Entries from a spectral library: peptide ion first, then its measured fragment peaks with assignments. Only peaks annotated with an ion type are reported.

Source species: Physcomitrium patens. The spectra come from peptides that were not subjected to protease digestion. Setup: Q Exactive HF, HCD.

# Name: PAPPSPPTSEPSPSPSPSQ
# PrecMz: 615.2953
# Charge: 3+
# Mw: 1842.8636
147.076 48 (y1+)
157.097 22 (int(PS-CO))
167.081 7 (int(PS-H2O))
169.097 14 (b2+)
185.092 40 (int(PS))
217.082 7 (y2-NH3+)
234.108 27 (y2+)
264.134 16 (int(PPS-H2O))
282.145 33 (int(PPS))
313.151 14 (y3-H2O+)
331.161 100 (y3+)
369.177 47 (int(PSPS))
432.224 19 (b5-H2O+)
450.235 41 (b5+)
466.230 7 (int(PSPSP))
497.236 9 (y5-H2O+)
512.236 19 (int(PPTSE))
515.247 45 (y5+)
529.279 8 (b6-H2O+)
547.288 10 (b6+)
553.263 32 (int(PSPSPS))
577.298 9 (int(PPSPPT))
681.323 11 (y7-H2O+)
699.332 51 (y7+)
727.379 7 (b8-H2O+)
745.389 17 (b8+)
786.364 8 (y8+)
814.411 12 (b9-H2O+)
832.420 15 (b9+)
865.406 10 (y9-H2O+)
883.416 60 (y9+)
933.469 8 (a10+)
943.452 18 (b10-H2O+)
961.463 65 (b10+)
1127.537 10 (b12-H2O+)
1145.548 20 (b12+)
1329.629 11 (b14+)
Reliability: 99%